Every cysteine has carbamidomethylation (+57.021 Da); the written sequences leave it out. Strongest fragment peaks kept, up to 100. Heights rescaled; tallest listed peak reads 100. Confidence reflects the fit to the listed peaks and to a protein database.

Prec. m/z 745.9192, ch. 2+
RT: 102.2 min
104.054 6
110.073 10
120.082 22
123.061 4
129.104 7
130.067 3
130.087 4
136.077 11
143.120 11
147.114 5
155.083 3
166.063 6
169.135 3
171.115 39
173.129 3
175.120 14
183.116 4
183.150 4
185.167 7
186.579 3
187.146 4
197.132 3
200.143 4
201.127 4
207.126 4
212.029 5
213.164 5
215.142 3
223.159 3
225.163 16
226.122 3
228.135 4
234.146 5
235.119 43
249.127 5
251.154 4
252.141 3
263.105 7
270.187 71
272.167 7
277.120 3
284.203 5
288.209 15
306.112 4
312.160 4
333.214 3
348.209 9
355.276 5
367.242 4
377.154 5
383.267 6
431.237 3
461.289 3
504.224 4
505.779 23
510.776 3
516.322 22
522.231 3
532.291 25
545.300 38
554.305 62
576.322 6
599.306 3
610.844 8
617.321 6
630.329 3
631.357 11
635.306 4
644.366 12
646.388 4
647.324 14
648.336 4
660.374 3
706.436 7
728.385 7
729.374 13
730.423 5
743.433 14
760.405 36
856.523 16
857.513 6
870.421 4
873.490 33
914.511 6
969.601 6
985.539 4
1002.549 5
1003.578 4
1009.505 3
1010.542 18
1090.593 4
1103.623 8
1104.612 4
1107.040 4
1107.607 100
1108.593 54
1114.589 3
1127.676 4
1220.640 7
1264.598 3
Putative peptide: DFTGTLIVVPDVSK
Probability correct: 90%
Calculated mass: 1489.8028 Da | Intensity explained: 14% | Protein's organism: Homo sapiens | Termini: one end was not made by the enzyme | Stretches of unproven order: D1-F2, G4-T5, P10-D11
Fragment ions:
* 120.082 = F immonium
* 129.104 = y1-H2O
* 130.087 = y1-NH3
* 147.114 = y1
* 234.146 = y2
* 263.105 = b2
* 333.214 = y3
* 522.231 = b5
* 545.300 = y5
* 635.306 = b6
* 644.366 = y6
* 743.433 = y7
* 856.523 = y8
* 969.601 = y9
* 1127.676 = y11

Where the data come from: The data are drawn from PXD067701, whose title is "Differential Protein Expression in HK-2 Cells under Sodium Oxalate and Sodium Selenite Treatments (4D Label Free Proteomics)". Material from Homo sapiens was analysed. Experimental condition: strain: HK-2; material: cells; treatment: sodium oxalate. Proteins were digested with trypsin. The fragmentation method was HCD, and the measurements were made on Q Exactive.